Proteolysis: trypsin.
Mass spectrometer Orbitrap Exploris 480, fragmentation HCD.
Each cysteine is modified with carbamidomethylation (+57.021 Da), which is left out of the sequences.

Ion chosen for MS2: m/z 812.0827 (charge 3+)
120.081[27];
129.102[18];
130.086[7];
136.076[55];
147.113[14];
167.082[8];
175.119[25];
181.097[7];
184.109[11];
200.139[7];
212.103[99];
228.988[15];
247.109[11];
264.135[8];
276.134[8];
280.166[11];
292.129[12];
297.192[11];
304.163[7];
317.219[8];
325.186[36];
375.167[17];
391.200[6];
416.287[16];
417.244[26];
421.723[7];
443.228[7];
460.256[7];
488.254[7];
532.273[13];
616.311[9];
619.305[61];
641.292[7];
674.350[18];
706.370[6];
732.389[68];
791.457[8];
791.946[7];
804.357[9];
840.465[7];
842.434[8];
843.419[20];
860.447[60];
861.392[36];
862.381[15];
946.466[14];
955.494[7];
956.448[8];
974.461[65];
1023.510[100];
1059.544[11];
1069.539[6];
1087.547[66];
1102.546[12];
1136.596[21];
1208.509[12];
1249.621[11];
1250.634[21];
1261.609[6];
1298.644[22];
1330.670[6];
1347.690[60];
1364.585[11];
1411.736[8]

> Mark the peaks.
175.119 -> y1 +R | 304.163 -> y2 +E | 417.244 -> y3 +I | 532.273 -> y4 +D | 619.305 -> y5 +S | 732.389 -> y6 +I | 860.447 -> y7 +Q | 1023.510 -> y8 +Y | 1136.596 -> y9 +I | 1250.634 -> y10 +N | 1347.690 -> y11 +P | 674.350 -> y11²⁺ | 641.292 -> b5 | 804.357 -> b6 +Y | 974.461 -> b8 +GI | 1087.547 -> b9 +I | 1298.644 -> b11 +PN | 1411.736 -> b12 +I | 706.370 -> b12²⁺ | 842.434 -> y7-H2O | 843.419 -> y7-NH3 | 421.723 -> y7-H2O²⁺ | 1330.670 -> y11-NH3 | 956.448 -> b8-H2O | 1069.539 -> b9-H2O | 946.466 -> a8 | 184.109 -> int PN-CO | 212.103 -> int PN | 264.135 -> int YQ-CO | 292.129 -> int YQ | 325.186 -> int IPN | 391.200 -> int NIY | 488.254 -> int PNIY | 616.311 -> int PNIYQ | 136.076 -> immonium Y

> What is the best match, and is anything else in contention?
1. KYEYGYGIIPNIYQISDIER | 99%

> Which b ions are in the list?
b5, b6, b8, b9, b11 and b12.

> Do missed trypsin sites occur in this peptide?
Missed after K1; count 1.

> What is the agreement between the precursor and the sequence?
m/z calculated: 812.0812. Resulting error: +1.9 ppm.

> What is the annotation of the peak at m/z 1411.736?
The signal at m/z 1411.736 is annotated b12: the first 12 residues (KYEYGYGIIPNI), charge 1+.